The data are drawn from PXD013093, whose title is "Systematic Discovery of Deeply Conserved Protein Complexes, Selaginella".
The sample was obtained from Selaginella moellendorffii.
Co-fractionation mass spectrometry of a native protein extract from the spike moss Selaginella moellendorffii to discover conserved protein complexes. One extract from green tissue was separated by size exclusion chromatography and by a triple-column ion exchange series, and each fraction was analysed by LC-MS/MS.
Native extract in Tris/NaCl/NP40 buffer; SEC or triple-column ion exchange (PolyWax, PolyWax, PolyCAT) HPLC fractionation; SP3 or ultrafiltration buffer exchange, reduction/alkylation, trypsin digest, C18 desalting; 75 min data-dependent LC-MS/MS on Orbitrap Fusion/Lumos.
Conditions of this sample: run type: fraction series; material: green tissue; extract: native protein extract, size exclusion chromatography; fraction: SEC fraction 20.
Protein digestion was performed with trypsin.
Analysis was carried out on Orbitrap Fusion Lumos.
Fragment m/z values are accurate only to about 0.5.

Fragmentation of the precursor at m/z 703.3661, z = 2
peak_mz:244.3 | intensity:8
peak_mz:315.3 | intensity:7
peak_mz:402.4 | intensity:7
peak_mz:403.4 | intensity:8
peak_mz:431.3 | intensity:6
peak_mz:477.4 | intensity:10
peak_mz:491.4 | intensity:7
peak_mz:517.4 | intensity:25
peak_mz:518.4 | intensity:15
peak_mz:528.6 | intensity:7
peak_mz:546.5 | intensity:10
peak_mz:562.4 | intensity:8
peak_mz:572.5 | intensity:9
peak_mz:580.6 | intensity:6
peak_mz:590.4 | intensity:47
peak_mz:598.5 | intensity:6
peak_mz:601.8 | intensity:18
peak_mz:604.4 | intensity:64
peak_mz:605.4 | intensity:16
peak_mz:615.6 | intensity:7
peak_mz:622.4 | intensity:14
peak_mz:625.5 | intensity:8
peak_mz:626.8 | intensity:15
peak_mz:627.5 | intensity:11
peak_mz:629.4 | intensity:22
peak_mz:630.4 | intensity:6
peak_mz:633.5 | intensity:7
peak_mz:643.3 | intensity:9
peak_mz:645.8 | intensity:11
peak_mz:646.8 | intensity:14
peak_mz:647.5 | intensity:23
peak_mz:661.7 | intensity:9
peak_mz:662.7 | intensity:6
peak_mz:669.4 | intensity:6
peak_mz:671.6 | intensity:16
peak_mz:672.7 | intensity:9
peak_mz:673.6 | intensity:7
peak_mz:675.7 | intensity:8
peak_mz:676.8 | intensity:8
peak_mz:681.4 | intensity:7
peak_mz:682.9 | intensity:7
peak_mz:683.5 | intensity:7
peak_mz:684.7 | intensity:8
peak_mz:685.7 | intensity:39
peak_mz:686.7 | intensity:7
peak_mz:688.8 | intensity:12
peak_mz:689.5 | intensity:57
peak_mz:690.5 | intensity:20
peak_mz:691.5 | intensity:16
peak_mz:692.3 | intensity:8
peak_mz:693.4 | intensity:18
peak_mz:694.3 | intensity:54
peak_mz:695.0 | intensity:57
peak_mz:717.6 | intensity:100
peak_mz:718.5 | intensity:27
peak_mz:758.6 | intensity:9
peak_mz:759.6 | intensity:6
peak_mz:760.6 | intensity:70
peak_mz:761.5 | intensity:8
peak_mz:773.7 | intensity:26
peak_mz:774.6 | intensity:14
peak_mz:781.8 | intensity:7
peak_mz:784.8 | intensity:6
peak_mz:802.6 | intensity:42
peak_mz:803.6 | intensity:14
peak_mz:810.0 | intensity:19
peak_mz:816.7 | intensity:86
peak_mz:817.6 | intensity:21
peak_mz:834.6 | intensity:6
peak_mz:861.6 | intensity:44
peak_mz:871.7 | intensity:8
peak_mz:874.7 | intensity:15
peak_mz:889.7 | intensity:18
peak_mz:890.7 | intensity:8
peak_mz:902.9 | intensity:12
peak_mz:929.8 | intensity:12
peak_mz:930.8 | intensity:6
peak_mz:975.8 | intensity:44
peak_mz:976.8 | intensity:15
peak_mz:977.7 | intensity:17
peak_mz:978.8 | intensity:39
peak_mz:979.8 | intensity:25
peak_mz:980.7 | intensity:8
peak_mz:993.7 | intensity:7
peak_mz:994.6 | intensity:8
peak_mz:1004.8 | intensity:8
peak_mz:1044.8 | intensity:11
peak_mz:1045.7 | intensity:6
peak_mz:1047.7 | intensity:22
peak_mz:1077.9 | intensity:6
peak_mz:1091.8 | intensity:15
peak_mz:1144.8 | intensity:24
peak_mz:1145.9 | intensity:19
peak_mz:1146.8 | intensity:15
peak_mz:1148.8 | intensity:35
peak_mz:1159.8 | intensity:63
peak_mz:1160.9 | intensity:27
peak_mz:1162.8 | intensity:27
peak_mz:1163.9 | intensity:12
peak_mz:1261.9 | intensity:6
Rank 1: FVDDLVISDSAPK [99%]
Monoisotopic mass: 1404.7137 Da
Error: +2.8 ppm
Cleavages seen: 10 of 12
Precursor neutral mass: 1404.718 Da
Order not shown by the fragments: F1-V2, P12-K13
Explained peaks:
- 717.6: y7
- 816.7: y8
- 604.4: y6
- 1159.8: y11
- 689.5: b6
- 694.3: precursor-H2O(2+)
- 590.4: b5
- 802.6: b7
- 718.5: y7 isotope
- 1162.8: b11
- 1160.9: y11 isotope
- 517.4: y5
- 1144.8: b11-H2O
- 817.6: y8 isotope
- 690.5: b6 isotope
- 1145.9: b11-H2O isotope
- 889.7: b8
- 671.6: b6-H2O
- 605.4: y6 isotope
- 1091.8: b10
- 803.6: b7 isotope
- 929.8: y9
- 1163.9: b11 isotope
- 1044.8: y10
- 477.4: b4
- 572.5: b5-H2O
- 672.7: b6-H2O isotope
- 562.4: a5
- 890.7: b8 isotope
- 871.7: b8-H2O
- 244.3: y2
- 1004.8: b9
- 402.4: y4
- 315.3: y3
- 580.6: y11(2+)
- 930.8: y9 isotope
- 1045.7: y10 isotope